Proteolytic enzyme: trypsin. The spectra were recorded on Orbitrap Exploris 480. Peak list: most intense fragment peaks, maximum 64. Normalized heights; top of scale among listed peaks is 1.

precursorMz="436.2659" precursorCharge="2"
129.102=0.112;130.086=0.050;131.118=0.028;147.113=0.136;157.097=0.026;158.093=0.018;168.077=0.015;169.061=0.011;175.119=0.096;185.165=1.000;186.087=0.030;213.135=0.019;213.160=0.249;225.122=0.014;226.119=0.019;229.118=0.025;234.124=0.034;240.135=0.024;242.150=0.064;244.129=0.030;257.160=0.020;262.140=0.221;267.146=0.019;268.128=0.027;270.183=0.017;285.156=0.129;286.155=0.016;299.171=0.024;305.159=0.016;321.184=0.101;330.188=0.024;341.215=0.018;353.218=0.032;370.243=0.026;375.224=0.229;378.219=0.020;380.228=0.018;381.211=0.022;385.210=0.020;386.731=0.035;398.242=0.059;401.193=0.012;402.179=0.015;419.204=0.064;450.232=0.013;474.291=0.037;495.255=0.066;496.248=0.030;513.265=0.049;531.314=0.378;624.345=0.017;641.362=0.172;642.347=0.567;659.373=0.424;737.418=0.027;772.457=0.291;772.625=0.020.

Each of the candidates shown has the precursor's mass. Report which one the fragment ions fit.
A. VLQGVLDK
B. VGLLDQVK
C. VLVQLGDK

Option A. Match counts for b and y ions: 12 for A, 5 for B and 7 for C.

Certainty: confident
Labelled peaks: 129.10 = y1-H2O | 130.09 = y1-NH3 | 147.11 = y1 | 157.10 = GV internal | 158.09 = QG-CO internal | 185.17 = a2 | 186.09 = QG internal | 213.16 = b2 | 229.12 = LD internal | 242.15 = LQ internal | 244.13 = y2-H2O | 262.14 = y2 | 270.18 = GVL internal | 285.16 = QGV internal | 299.17 = LQG internal | 321.18 = y6-H2O²⁺ | 330.19 = y6²⁺ | 341.22 = b3 | 370.24 = a4 | 375.22 = y3 | 378.22 = y7-NH3²⁺ | 380.23 = b4-H2O | 381.21 = b4-NH3 | 385.21 = GVLD internal | 386.73 = y7²⁺ | 398.24 = b4 | 474.29 = y4 | 531.31 = y5 | 641.36 = y6-H2O | 642.35 = y6-NH3 | 659.37 = y6 | 772.46 = y7